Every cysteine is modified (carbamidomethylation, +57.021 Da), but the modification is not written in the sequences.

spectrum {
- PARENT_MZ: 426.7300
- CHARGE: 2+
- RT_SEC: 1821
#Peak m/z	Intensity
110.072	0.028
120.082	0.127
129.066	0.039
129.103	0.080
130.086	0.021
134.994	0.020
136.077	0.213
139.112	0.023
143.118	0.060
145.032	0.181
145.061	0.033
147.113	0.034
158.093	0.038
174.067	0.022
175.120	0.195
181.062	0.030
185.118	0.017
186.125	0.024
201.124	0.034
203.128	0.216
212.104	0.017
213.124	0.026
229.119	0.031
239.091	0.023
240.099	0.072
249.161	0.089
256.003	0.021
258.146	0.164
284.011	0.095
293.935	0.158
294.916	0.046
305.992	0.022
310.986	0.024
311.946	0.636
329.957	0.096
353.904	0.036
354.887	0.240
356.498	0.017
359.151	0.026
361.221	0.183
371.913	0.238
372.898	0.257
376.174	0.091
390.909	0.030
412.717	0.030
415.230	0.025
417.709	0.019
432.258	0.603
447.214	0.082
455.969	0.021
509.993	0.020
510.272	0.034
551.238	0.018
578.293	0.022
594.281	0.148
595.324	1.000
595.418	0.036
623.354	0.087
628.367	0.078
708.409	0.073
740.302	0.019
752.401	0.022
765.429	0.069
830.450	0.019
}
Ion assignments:
175.120	y(1)
361.221	y(3)
432.258	y(4)
595.324	y(5)
708.409	y(6)
765.429	y(7)
145.061	b(2)
258.146	b(3)
158.093	y(1)-NH3
415.230	y(4)-NH3
578.293	y(5)-NH3
136.077	Y immonium
First choice: SGLYASVR [0.90]
Modifications: none; Explained intensity: 40%; Bonds covered: 6 of 7; Organism: Homo sapiens; Order not shown by the fragments: S6-V7

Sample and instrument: The sample was sourced from Homo sapiens. The technique used to fragment the peptides was HCD.